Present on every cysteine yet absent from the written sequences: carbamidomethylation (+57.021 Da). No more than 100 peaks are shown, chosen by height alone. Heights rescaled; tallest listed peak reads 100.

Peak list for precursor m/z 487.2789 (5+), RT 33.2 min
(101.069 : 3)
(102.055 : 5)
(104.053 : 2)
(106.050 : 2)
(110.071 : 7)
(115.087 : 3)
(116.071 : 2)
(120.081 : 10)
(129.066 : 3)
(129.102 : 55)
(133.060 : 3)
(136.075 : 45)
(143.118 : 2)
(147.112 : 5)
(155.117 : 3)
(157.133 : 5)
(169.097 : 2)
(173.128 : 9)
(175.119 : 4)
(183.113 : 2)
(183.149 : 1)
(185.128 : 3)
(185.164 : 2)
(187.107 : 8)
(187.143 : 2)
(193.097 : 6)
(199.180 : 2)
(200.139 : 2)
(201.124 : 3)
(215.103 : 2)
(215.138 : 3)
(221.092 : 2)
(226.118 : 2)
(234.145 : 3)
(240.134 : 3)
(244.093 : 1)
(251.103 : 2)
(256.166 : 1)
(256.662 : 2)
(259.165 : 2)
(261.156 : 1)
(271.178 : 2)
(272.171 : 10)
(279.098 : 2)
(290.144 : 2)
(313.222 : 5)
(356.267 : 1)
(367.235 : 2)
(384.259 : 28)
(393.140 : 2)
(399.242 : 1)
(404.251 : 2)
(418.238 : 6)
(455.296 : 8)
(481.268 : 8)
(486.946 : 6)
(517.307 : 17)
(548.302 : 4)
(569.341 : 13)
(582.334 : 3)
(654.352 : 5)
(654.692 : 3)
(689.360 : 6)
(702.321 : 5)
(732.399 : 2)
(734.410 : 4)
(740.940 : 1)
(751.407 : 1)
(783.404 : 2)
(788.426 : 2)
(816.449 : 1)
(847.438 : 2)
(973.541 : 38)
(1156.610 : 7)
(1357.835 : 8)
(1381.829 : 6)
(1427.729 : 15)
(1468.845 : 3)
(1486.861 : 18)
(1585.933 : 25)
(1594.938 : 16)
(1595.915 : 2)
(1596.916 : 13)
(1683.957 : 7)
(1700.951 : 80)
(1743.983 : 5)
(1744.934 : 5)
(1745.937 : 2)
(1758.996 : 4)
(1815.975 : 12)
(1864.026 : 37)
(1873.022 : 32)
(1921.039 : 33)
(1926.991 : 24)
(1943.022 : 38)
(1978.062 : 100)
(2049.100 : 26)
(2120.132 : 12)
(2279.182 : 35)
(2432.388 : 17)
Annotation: E immonium = 102.055, y1 = 106.050, int. AG = 129.066, Y immonium = 136.075, int. AL-CO = 157.133, b2-NH3 = 183.113, int. AL = 185.128, int. DV-CO = 187.107, int. GY-CO = 193.097, b2 = 200.139, int. DV = 215.103, int. GY = 221.092, y2 = 234.145, int. YD-CO = 251.103, int. ALA = 256.166, b6++ = 256.662, int. YD = 279.098, b3 = 313.222, a4 = 356.267, b4-NH3 = 367.235, b4 = 384.259, int. GGYD = 393.140, y4 = 404.251, b5 = 455.296, b7 = 569.341, b8 = 732.399, b9 = 847.438, y12 = 1357.835, y13-H2O = 1468.845, y13 = 1486.861, y14 = 1585.933, y15-NH3 = 1683.957, y15 = 1700.951, y16 = 1864.026, y17 = 1921.039, y18 = 1978.062, y19 = 2049.100, y20 = 2120.132
Top hit: KALAAGGYDVEKNNSRIKLGLKS
How sure: near certain, 99%
Theoretical neutral mass: 2431.3547 Da
Precursor error: +1.4 ppm
Explained intensity: 51%
Backbone bonds with an ion: 13 of 22
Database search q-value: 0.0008
Precursor neutral mass: 2431.358 Da

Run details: Origin (species): Mus musculus. The peptides were analyzed without enzymatic digestion. Spectra from Q Exactive.